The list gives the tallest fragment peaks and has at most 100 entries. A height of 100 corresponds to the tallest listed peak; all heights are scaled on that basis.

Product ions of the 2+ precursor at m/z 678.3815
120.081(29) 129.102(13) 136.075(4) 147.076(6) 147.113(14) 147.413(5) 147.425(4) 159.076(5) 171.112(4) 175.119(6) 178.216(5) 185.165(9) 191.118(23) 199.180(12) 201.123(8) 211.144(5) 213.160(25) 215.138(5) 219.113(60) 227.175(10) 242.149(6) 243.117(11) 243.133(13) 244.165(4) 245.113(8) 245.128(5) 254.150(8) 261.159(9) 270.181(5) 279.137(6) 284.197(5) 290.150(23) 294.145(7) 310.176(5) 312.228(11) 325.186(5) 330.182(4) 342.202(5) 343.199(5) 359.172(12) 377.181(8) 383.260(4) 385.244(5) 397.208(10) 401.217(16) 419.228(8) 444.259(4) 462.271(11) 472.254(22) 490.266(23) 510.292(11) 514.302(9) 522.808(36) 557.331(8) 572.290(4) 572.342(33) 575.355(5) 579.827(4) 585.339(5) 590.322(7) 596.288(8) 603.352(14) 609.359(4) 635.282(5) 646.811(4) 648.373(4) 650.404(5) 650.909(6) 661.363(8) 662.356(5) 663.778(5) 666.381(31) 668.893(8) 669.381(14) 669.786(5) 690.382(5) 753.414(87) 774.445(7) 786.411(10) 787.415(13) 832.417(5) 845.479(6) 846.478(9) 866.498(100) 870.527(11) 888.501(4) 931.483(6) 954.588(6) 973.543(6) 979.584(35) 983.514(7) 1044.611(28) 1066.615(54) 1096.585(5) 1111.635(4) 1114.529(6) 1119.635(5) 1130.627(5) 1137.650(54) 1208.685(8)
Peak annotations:
147.113,y1 +K
310.176,y2 +Y
397.208,y3 +S
510.292,y4 +L
609.359,y5 +V
666.381,y6 +G
753.414,y7 +S
866.498,y8 +I
979.584,y9 +L
1066.615,y10 +S
1137.650,y11 +A
1208.685,y12 +A
219.113,b2 +FA
290.150,b3 +A
377.181,b4 +S
490.266,b5 +L
603.352,b6 +I
690.382,b7 +S
846.478,b9 +GV
129.102,y1-H2O
648.373,y6-H2O
1119.635,y11-H2O
359.172,b4-H2O
472.254,b5-H2O
585.339,b6-H2O
191.118,a2
462.271,a5
575.355,a6
669.381,prec-H2O++
159.076,internal-AS
185.165,internal-VL-CO
199.180,internal-LI-CO
201.123,internal-SL
213.160,internal-VL
227.175,internal-LI
270.181,internal-GVL
343.199,internal-AASL
385.244,internal-ASLI
120.081,imm. F
136.075,imm. Y
Putative IDs:
* FAASLISGVLSYK [0.99]
Mods: none; Formula: C64H102N14O18; Precursor mass error: -0.9 ppm; Bonds covered: 12 of 12

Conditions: Experimental condition: run type: standard. Frag. method: HCD. The peptides are synthetic standards.